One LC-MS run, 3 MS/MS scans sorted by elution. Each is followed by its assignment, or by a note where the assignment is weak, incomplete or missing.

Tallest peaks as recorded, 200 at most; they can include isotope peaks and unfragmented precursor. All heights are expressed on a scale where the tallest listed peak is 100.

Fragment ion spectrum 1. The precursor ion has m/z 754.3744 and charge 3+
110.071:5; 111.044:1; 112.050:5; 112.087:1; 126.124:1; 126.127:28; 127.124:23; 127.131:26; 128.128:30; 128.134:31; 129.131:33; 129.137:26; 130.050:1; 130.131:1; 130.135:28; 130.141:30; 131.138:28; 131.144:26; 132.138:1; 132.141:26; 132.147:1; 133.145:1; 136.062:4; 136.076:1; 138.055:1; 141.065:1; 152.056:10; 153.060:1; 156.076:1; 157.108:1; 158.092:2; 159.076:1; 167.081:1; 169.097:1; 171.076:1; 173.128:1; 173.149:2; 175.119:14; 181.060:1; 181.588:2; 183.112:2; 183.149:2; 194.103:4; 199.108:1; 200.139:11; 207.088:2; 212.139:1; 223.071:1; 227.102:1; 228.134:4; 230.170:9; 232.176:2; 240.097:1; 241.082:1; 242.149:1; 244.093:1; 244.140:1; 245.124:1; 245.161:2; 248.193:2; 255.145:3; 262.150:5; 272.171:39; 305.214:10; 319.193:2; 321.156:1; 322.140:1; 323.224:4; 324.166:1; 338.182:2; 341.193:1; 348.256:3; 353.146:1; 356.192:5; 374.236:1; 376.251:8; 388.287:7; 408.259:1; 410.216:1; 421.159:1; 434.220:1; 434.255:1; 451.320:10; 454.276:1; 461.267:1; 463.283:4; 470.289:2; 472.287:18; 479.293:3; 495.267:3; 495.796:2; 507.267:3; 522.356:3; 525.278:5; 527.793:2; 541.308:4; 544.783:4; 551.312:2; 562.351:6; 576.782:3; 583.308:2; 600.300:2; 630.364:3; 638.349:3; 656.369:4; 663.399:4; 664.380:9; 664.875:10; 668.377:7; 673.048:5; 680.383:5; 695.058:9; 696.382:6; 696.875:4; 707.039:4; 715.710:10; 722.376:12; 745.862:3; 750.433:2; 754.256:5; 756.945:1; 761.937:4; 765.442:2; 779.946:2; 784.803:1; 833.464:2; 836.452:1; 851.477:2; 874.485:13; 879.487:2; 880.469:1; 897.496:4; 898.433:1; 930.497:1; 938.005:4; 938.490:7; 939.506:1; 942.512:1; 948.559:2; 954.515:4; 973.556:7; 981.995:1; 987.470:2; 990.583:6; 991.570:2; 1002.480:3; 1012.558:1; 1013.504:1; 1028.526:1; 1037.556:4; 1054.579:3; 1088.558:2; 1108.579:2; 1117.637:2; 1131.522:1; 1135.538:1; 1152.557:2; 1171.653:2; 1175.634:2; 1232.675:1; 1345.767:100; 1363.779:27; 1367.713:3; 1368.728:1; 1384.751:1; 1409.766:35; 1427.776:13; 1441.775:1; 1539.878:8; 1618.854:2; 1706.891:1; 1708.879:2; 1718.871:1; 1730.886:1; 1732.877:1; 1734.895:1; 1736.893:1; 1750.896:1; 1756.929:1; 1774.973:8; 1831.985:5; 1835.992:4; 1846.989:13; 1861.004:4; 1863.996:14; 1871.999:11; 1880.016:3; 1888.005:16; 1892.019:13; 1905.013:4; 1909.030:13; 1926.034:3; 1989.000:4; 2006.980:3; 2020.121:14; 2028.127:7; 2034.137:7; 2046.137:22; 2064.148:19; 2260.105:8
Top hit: (+304.21)-ASVTS(+79.97)TSTSK(+304.21)PSS(+79.97)PR
Probability correct: 25%
Alternatives: (+304.21)-ASVTSTSTS(+79.97)K(+304.21)PSS(+79.97)PR 25%; (+304.21)-ASVTSTS(+79.97)TSK(+304.21)PSS(+79.97)PR 15%; (+304.21)-ASVTST(+79.97)STSK(+304.21)PSS(+79.97)PR 10%; anything else 25%
Too few site-determining ions to place the modification firmly.
Precursor neutral mass: 2260.101 Da
Fragment matches for the leading candidate: 272.17 -> y2, 129.13 -> tag reporter, 128.13 -> tag reporter, 130.14 -> tag reporter, 128.13 -> tag reporter, 131.14 -> tag reporter, 130.14 -> tag reporter, 126.13 -> tag reporter, 132.14 -> tag reporter, 129.14 -> tag reporter, 127.13 -> tag reporter, 131.14 -> tag reporter, 127.12 -> tag reporter, 175.12 -> y1, 305.21 -> cleaved tag, 376.25 -> b1, 562.35 -> b3, 525.28 -> y5-H3PO4, 463.28 -> b2, 1989.00 -> b14-H3PO4, 663.40 -> b4, 348.26 -> a1, 479.29 -> y6-H3PO4++, 255.15 -> y2-NH3, 158.09 -> y1-NH3, 833.46 -> b6-H3PO4, 1108.58 -> b9-H3PO4, 132.14 -> tag reporter, 157.11 -> y1-H2O, 112.09 -> immonium R-NH3, 341.19 -> y3-H3PO4, 130.13 -> tag reporter, 1718.87 -> b11-NH3, 126.12 -> tag reporter, 421.16 -> y3-H2O, 132.15 -> tag reporter, 133.15 -> tag reporter

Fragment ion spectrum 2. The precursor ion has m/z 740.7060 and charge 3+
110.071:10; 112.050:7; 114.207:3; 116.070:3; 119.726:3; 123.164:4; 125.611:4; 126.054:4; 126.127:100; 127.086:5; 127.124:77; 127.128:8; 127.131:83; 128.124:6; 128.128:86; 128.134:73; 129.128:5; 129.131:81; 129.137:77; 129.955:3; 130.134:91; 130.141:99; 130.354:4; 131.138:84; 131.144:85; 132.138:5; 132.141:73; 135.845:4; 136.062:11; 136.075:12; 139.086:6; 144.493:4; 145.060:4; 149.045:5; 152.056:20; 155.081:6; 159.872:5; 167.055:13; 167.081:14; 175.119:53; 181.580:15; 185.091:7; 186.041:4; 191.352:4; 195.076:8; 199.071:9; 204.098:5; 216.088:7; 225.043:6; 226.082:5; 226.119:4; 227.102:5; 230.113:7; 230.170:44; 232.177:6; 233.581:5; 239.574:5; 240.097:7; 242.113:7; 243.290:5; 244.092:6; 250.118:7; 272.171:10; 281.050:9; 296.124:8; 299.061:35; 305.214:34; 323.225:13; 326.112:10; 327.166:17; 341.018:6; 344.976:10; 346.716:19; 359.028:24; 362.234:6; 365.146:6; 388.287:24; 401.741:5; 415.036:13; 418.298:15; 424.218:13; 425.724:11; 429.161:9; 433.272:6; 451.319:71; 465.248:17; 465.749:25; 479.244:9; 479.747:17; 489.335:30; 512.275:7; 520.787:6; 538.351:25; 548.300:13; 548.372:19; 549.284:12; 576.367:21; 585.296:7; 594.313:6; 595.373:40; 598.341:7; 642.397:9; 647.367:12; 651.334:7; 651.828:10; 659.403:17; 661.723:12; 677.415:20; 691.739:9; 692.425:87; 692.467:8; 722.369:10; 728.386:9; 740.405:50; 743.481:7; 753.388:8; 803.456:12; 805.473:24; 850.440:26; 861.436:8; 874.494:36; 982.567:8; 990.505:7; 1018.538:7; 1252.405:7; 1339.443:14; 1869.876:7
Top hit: (+304.21)-LASTQS(+79.97)PSEDQPGSK(+304.21)
Probability correct: 95%
Protein's organism: Mus musculus | Precursor neutral mass: 2219.096 Da | Order taken from the database: S6-Q11
Fragment matches: 126.13 -> tag reporter, 130.14 -> tag reporter, 130.13 -> tag reporter, 692.43 -> y4, 128.13 -> tag reporter, 131.14 -> tag reporter, 131.14 -> tag reporter, 127.13 -> tag reporter, 129.13 -> tag reporter, 127.12 -> tag reporter, 129.14 -> tag reporter, 128.13 -> tag reporter, 132.14 -> tag reporter, 451.32 -> y1, 595.37 -> y3, 874.49 -> b6-H3PO4, 305.21 -> cleaved tag, 489.34 -> b2, 538.35 -> y2, 805.47 -> b5, 576.37 -> b3, 677.42 -> b4, 548.37 -> a3, 346.72 -> y4++, 659.40 -> b4-H2O, 418.30 -> b1, 803.46 -> y5-NH3, 429.16 -> PSED internal, 127.13 -> tag reporter, 242.11 -> PGS internal, 128.12 -> tag reporter, 401.74 -> y5-H2O++, 129.13 -> tag reporter, 132.14 -> tag reporter

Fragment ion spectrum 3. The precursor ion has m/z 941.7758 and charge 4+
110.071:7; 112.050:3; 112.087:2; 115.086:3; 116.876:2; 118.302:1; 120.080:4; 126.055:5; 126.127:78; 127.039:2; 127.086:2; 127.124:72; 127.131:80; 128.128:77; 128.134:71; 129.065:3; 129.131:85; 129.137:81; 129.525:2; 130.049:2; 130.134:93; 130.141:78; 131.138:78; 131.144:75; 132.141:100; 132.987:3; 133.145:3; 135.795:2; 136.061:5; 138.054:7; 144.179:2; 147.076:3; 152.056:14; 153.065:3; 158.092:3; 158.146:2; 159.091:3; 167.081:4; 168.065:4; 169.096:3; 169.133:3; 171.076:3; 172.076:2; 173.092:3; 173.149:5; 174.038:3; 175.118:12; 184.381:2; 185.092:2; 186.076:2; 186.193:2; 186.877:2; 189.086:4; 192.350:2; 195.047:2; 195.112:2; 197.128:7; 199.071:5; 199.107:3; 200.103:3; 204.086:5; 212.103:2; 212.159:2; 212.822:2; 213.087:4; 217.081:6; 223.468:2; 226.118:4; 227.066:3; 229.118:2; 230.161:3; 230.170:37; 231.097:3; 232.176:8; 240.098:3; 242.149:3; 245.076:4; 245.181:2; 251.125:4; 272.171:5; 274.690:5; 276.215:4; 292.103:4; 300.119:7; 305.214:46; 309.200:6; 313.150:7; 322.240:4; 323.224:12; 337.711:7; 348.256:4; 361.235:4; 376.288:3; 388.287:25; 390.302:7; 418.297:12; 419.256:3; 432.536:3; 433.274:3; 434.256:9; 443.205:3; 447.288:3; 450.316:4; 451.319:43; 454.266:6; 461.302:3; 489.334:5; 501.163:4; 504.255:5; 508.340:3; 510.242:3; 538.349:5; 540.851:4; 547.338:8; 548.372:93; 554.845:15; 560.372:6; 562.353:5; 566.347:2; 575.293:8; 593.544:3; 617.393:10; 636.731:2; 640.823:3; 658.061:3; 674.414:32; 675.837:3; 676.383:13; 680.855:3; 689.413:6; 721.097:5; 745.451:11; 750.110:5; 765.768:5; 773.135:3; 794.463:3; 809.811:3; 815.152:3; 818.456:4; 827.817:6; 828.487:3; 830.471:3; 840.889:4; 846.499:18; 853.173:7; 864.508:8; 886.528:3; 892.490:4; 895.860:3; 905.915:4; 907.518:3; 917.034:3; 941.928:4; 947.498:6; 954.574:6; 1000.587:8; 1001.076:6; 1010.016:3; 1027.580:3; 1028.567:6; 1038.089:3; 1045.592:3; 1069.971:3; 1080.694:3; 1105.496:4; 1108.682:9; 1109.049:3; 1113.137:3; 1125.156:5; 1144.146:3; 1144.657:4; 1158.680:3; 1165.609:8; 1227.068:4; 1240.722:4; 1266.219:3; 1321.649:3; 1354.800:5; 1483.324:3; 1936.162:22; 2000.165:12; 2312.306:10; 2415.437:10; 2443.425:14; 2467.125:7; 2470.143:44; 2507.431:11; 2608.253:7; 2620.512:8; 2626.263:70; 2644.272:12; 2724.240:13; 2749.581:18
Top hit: (+304.21)-ELEK(+304.21)PM(+15.99)QSK(+304.21)PQSPVIQATAGS(+79.97)PK(+304.21)
Probability correct: 99%
Protein's organism: Mus musculus | Precursor neutral mass: 3763.074 Da | Order taken from the database: P5-K9, P10-Q11, P13-Q16, A17-S21
Fragment matches: 132.14 -> tag reporter, 130.13 -> tag reporter, 548.37 -> y2, 129.13 -> tag reporter, 129.14 -> tag reporter, 127.13 -> tag reporter, 131.14 -> tag reporter, 130.14 -> tag reporter, 126.13 -> tag reporter, 128.13 -> tag reporter, 131.14 -> tag reporter, 127.12 -> tag reporter, 128.13 -> tag reporter, 305.21 -> cleaved tag, 451.32 -> y1, 674.41 -> y4-H3PO4, 1936.16 -> b9-CH4SO, 2749.58 -> b16, 846.50 -> y6-H3PO4, 554.85 -> b4++, 676.38 -> b3, 2000.17 -> b9, 745.45 -> y5-H3PO4, 617.39 -> y3-H3PO4, 2312.31 -> b12, 1108.68 -> b4, 434.26 -> b1, 547.34 -> b2, 1000.59 -> b9++, 313.15 -> PQS internal, 337.71 -> y4-H3PO4++, 309.20 -> y3-H3PO4++, 1354.80 -> y11-H3PO4, 274.69 -> y2++, 892.49 -> PM(+15.99)QSK(+304.21) internal, 1080.69 -> a4, 1113.14 -> b11++, 1045.59 -> y8-H3PO4, 133.15 -> tag reporter, 1158.68 -> y9-H3PO4

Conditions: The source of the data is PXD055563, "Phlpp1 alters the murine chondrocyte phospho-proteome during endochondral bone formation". Sample origin: Mus musculus. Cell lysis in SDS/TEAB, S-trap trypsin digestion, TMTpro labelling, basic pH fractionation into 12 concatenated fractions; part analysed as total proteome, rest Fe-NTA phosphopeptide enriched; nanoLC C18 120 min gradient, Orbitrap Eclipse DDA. The sample: material: chondrocytes; extract: phosphopeptide enriched (Fe-NTA); fraction: 08. The peptides come from proteins digested with trypsin.